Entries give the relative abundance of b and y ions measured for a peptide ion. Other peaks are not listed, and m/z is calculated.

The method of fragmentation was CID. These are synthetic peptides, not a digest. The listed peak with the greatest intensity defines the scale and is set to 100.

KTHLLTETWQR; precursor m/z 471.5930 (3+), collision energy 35
152.092 1 y_2²⁺
175.119 22 y_1
184.108 1 b_3²⁺
230.150 4 b_2
240.650 7 b_4²⁺
245.132 9 y_3²⁺
295.656 24 y_4²⁺
297.192 55 b_5²⁺
303.178 41 y_2
347.716 43 b_6²⁺
360.177 3 y_5²⁺
367.209 16 b_3
410.701 26 y_6²⁺
412.237 52 b_7²⁺
462.761 59 b_8²⁺
467.243 1 y_7²⁺
480.293 27 b_4
489.257 76 y_3
523.785 8 y_8²⁺
555.801 12 b_9²⁺
590.305 100 y_4
592.315 25 y_9²⁺
593.377 40 b_5
619.830 14 b_10²⁺
642.838 12 y_10²⁺
694.425 9 b_6
719.347 38 y_5
820.395 51 y_6
823.467 10 b_7
924.515 3 b_8
933.479 4 y_7
1046.563 1 y_8
1110.594 1 b_9

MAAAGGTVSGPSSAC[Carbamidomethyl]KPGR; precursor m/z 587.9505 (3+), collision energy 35
175.119 4 y_1
203.085 8 b_2
229.148 2 y_4²⁺
232.140 1 y_2
274.122 17 b_3
309.163 1 y_5²⁺
329.193 2 y_3
344.682 1 y_6²⁺
345.159 10 b_4
388.198 1 y_7²⁺
402.181 4 b_5
457.288 1 y_4
459.202 3 b_6
480.240 5 y_9²⁺
508.751 20 y_10²⁺
552.267 27 y_11²⁺
560.250 4 b_7
601.801 15 y_12²⁺
617.319 1 y_5
652.325 9 y_13²⁺
659.318 3 b_8
680.836 30 y_14²⁺
688.356 1 y_6
709.346 100 y_15²⁺
717.329 1 b_16²⁺
744.865 59 y_16²⁺
746.350 11 b_9
765.856 1 b_17²⁺
775.388 1 y_7
780.383 99 y_17²⁺
794.366 1 b_18²⁺
803.372 1 b_10
815.902 32 y_18²⁺
862.420 1 y_8
900.424 1 b_11
959.473 1 y_9
987.456 1 b_12
1016.494 1 y_10
1074.488 1 b_13
1103.526 1 y_11
1145.526 1 b_14

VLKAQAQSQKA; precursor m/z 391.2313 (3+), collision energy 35
171.131 1 b_3²⁺
213.160 16 b_2
217.124 1 y_4²⁺
218.150 1 y_2
270.679 1 b_5²⁺
281.153 2 y_5²⁺
306.197 5 b_6²⁺
316.672 3 y_6²⁺
341.255 1 b_3
346.208 2 y_3
370.227 12 b_7²⁺
380.701 1 y_7²⁺
412.292 1 b_4
413.743 1 b_8²⁺
416.220 3 y_8²⁺
433.241 21 y_4
480.267 100 y_9²⁺
536.809 55 y_10²⁺
540.350 3 b_5
541.819 4 b_10²⁺
561.299 5 y_5
611.388 4 b_6
632.336 2 y_6
739.446 1 b_7
760.395 1 y_7
831.432 1 y_8
954.537 1 b_9

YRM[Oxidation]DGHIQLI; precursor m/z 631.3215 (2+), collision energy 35
245.186 1 y_2
312.197 1 y_5²⁺
320.131 1 b_5²⁺
320.172 1 b_2
373.245 4 y_3
388.661 2 b_6²⁺
398.222 1 y_7²⁺
445.203 8 b_7²⁺
467.207 2 b_3
486.329 3 y_4
509.232 90 b_8²⁺
549.790 2 y_9²⁺
565.774 100 b_9²⁺
582.234 7 b_4
623.388 4 y_5
639.255 1 b_5
680.409 2 y_6
776.314 11 b_6
795.436 1 y_7
889.398 21 b_7
942.471 1 y_8
1017.457 4 b_8
1130.541 1 b_9

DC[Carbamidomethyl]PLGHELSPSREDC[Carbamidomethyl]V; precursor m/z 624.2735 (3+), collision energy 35
276.065 10 b_2
278.117 2 y_2
373.118 1 b_3
383.163 1 y_6²⁺
393.144 1 y_3
405.166 1 b_7²⁺
431.690 14 y_7²⁺
461.708 3 b_8²⁺
475.206 3 y_8²⁺
486.202 3 b_4
505.224 10 b_9²⁺
522.186 3 y_4
531.748 2 y_9²⁺
543.223 3 b_5
553.750 6 b_10²⁺
596.269 7 y_10²⁺
597.266 5 b_11²⁺
664.799 2 y_11²⁺
675.317 2 b_12²⁺
678.288 2 y_5
680.282 1 b_6
693.309 4 y_12²⁺
739.838 5 b_13²⁺
749.851 3 y_13²⁺
765.320 3 y_6
797.352 4 b_14²⁺
798.378 100 y_14²⁺
809.325 1 b_7
862.372 9 y_7
877.367 18 b_15²⁺
878.393 6 y_15²⁺
922.409 2 b_8
949.404 4 y_8
1009.441 4 b_9
1062.488 1 y_9
1106.494 1 b_10
1191.531 1 y_10
1385.611 1 y_12

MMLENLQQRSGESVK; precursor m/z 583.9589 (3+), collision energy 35
167.110 1 y_3²⁺
246.181 1 y_2
260.142 1 y_5²⁺
263.088 7 b_2
303.658 1 y_6²⁺
333.213 1 y_3
376.172 2 b_3
381.709 1 y_7²⁺
445.738 2 y_8²⁺
462.256 1 y_4
505.215 1 b_4
509.767 5 y_9²⁺
519.277 1 y_5
566.309 3 y_10²⁺
572.784 2 b_9²⁺
606.309 1 y_6
616.300 1 b_10²⁺
619.258 1 b_5
623.331 10 y_11²⁺
644.810 1 b_11²⁺
687.852 13 y_12²⁺
709.332 1 b_12²⁺
732.342 1 b_6
744.394 100 y_13²⁺
752.848 1 b_13²⁺
762.410 1 y_7
802.382 1 b_14²⁺
809.914 25 y_14²⁺
860.400 1 b_7
890.469 1 y_8
988.459 1 b_8
1018.528 1 y_9
1144.560 1 b_9
1288.614 1 b_11

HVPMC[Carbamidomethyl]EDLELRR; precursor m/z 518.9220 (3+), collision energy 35
166.114 1 y_2²⁺
175.119 1 y_1
222.656 1 y_3²⁺
233.118 1 b_4²⁺
237.135 13 b_2
287.177 1 y_4²⁺
313.133 1 b_5²⁺
331.220 1 y_2
334.187 1 b_3
343.719 4 y_5²⁺
401.233 1 y_6²⁺
435.168 1 b_7²⁺
444.304 1 y_3
465.228 1 b_4
491.710 1 b_8²⁺
545.769 1 y_8²⁺
556.231 1 b_9²⁺
573.347 1 y_4
611.289 1 y_9²⁺
612.773 1 b_10²⁺
625.258 1 b_5
659.816 100 y_10²⁺
686.431 1 y_5
690.824 1 b_11²⁺
709.350 6 y_11²⁺
754.301 1 b_6
801.458 1 y_6
869.328 1 b_7
930.500 1 y_7
982.412 1 b_8
1090.531 1 y_8
1111.455 1 b_9
1221.571 1 y_9